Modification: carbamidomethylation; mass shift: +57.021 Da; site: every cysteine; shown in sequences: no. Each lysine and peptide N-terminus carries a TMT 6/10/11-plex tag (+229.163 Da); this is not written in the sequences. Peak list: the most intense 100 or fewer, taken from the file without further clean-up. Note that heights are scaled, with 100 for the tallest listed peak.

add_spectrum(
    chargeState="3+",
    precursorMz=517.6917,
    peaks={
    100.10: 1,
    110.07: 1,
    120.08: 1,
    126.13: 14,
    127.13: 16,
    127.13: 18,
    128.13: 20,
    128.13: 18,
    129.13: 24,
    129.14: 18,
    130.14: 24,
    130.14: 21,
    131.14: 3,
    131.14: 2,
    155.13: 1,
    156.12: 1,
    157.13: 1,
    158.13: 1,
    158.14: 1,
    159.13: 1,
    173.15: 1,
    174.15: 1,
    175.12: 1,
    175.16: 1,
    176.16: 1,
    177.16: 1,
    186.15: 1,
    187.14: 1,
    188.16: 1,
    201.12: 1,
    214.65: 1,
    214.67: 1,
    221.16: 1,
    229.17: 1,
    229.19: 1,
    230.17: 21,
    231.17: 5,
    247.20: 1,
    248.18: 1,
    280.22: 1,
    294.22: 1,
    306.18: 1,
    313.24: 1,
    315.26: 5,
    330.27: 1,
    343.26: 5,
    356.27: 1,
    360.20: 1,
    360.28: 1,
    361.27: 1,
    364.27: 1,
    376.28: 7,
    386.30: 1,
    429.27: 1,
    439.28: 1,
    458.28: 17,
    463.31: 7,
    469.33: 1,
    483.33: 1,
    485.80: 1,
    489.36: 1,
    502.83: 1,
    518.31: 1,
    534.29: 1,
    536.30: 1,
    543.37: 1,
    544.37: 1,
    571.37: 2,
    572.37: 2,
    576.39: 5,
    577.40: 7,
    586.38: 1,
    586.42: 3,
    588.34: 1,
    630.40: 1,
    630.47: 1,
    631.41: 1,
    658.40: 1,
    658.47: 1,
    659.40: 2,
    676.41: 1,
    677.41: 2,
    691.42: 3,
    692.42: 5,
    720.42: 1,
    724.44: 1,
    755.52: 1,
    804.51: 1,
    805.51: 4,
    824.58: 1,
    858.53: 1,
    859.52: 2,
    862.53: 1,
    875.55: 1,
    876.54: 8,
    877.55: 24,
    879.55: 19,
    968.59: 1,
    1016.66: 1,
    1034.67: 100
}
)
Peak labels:
y(1) +K: 376.28
y(2) +L: 489.36
y(3) +P: 586.42
b(1)²⁺ +K: 294.22
b(2) +A: 658.47
b(3) +P: 755.52
b(5)²⁺ +PI: 483.33
a(2): 630.47
cleaved tag: 230.17
tag reporter: 126.13
tag reporter: 127.13
tag reporter: 127.13
tag reporter: 128.13
tag reporter: 128.13
tag reporter: 129.13
tag reporter: 129.14
tag reporter: 130.14
tag reporter: 130.14
tag reporter: 131.14
tag reporter: 131.14
cleaved tag isotope: 231.17
Best match: KAPPIPLK
Conf.: highly likely, 90%
Formula: C66[13C]12H134N13[15N]3O15
Mass error: +0.3 ppm
Intensity explained: 47%
Protein match: MAX gene-associated protein (MGA, Q8IWI9)
Location: 2397-2404
Protein's organism: Homo sapiens
Order not fixed by the main ion series: P4-I5

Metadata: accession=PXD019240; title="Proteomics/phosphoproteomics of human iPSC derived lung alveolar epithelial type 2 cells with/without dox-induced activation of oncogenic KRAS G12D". Sample organism: Homo sapiens. Proteins were proteolysed with trypsin. Acquisition was done on Q Exactive HF-X. These are deconvoluted peaks, so an ion of higher charge, the precursor included, can appear at its 1+ m/z.